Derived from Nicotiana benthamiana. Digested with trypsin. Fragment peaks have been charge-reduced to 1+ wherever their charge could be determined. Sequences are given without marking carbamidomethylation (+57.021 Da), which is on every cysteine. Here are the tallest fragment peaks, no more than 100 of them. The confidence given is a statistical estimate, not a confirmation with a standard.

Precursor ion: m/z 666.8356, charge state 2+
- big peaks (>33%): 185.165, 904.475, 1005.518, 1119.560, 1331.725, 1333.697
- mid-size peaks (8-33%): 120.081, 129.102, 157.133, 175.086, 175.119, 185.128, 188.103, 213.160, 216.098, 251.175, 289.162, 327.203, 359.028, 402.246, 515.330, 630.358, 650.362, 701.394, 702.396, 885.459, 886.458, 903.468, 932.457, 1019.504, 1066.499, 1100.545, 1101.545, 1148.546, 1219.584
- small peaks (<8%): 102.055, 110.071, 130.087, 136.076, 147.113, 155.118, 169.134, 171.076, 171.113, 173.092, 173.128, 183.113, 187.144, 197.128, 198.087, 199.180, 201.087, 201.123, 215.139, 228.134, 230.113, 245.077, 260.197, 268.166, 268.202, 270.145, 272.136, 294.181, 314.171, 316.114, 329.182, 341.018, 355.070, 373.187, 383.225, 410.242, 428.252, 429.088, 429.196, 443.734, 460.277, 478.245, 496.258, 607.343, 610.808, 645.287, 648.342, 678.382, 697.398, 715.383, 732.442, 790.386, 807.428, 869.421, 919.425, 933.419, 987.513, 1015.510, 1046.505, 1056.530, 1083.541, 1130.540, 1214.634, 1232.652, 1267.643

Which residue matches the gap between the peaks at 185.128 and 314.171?
Gap 129.043: glutamate (E), residue mass 129.043.

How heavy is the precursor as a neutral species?
With 1.00728 as the proton mass, (m/z − 1.00728) × 2 = 1331.657 Da.

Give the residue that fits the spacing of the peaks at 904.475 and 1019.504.
The gap is 115.029, which matches aspartate (D), residue mass 115.027.

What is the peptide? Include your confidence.
LAEDPEAFAELK, near certain

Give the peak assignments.
102.055 [immonium E] | 120.081 [immonium F] | 129.102 [y1-H2O] | 130.087 [y1-NH3] | 147.113 [y1] | 157.133 [a2] | 185.128 [b2] | 260.197 [y2] | 314.171 [b3] | 316.114 [internal AED] | 429.196 [b4] | 443.734 [y8-H2O(2+)] | 460.277 [y4] | 607.343 [y5] | 645.287 [internal PEAFAE] | 678.382 [y6] | 807.428 [y7] | 886.458 [y8-H2O] | 904.475 [y8] | 1019.504 [y9] | 1130.540 [y10-H2O] | 1148.546 [y10] | 1219.584 [y11]

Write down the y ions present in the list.
y1, y2, y4, y5, y6, y7, y8, y9, y10 and y11.

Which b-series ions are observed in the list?
b2, b3 and b4.

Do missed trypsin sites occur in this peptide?
Zero missed sites.

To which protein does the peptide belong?
Chlorophyll a-b binding protein 21, chloroplastic (CAB21, P27493, Nicotiana tabacum), residues 199 to 210; number of other genes with the same peptide: 27.